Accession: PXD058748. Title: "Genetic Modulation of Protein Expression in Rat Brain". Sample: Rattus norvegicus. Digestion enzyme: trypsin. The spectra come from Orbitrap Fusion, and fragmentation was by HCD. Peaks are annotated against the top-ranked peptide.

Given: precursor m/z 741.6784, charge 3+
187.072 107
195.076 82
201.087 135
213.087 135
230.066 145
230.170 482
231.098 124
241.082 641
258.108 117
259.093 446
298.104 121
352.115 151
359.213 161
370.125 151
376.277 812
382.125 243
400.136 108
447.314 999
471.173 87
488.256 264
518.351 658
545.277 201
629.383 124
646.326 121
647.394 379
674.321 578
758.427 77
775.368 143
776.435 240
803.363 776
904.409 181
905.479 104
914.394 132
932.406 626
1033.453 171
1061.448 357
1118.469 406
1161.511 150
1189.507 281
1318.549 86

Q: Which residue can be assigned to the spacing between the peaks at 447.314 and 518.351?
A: The spacing comes out at 71.037. That corresponds to alanine (A), residue mass 71.037.

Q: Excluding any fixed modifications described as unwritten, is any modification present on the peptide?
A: Yes. Mods: a TMT 6/10/11-plex tag on the N-terminus and a TMT 6/10/11-plex tag on K16.

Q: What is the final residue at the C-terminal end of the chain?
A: Lysine (K)

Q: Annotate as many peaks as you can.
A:
y1 +K[+229.1629] 376.277
y2 +A 447.314
y3 +A 518.351
y4 +E 647.394
y5 +E 776.435
y6 +E 905.479
b1 +[+229.1629]-E 359.213
b2 +E 488.256
b3 +G 545.277
b4 +E 674.321
b5 +E 803.363
b6 +E 932.406
b7 +E 1061.448
b8 +G 1118.469
b9 +A 1189.507
b10 +E 1318.549
y4-H2O 629.383
y5-H2O 758.427
b6-H2O 914.394
a4 646.326
a5 775.368
a6 904.409
a7 1033.453
a9 1161.511
internal EG 187.072
internal AE 201.087
internal EE-CO 231.098
internal EE-H2O 241.082
internal EGA 258.108
internal EE 259.093
cleaved tag 230.170

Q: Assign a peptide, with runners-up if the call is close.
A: [+229.1629]-EEGEEEEGAEEEEAAK[+229.1629] 99%